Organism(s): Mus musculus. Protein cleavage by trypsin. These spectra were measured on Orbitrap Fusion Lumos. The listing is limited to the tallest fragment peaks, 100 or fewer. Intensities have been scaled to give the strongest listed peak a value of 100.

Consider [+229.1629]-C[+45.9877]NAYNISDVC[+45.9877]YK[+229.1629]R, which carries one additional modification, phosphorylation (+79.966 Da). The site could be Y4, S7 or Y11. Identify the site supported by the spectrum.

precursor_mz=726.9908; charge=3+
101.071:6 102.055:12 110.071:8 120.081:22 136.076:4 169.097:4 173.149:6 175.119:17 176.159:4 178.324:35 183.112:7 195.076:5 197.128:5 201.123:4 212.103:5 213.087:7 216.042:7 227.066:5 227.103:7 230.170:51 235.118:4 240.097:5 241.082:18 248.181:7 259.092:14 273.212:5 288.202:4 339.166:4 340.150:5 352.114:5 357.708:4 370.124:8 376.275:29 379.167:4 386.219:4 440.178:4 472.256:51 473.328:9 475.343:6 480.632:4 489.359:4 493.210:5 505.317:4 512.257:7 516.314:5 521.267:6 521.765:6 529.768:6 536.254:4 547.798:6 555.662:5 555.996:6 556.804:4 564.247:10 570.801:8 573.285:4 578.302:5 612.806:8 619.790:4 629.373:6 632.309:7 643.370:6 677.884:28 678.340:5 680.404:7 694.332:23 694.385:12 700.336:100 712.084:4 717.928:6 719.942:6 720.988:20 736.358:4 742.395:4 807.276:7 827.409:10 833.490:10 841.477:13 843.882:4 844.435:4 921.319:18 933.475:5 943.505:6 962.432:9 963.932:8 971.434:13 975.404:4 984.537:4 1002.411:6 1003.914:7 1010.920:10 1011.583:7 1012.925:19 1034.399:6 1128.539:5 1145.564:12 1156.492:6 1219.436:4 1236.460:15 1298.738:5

For b4 at 807.276, b5 at 921.319 and y7 at 1145.564, Y4 gives a match and placement on S7 gives none. Looking at y5(2+) at 472.256, b5 at 921.319 and b8 at 1236.460, the match is with Y4, not with Y11. The modification is placed on Y4, which gives [+229.1629]-C[+45.9877]NAY[+79.9663]NISDVC[+45.9877]YK[+229.1629]R.

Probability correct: 99%
Peak labels: 136.076 (imm Y), 175.119 (y1), 216.042 (imm Y(ph)), 230.170 (tag ion), 379.167 (b1), 472.256 (y5(2+)), 493.210 (b2), 529.768 (y6(2+)), 536.254 (a3), 564.247 (b3), 573.285 (y7(2+)), 678.340 (y9-NH3(2+)), 694.332 (precursor-H3PO4(3+)), 720.988 (precursor-H2O(3+)), 807.276 (b4), 827.409 (y4-NH3), 843.882 (y11(2+)), 844.435 (y4), 921.319 (b5), 943.505 (y5), 1034.399 (b6), 1128.539 (y7-NH3), 1145.564 (y7), 1219.436 (b8-NH3), 1236.460 (b8)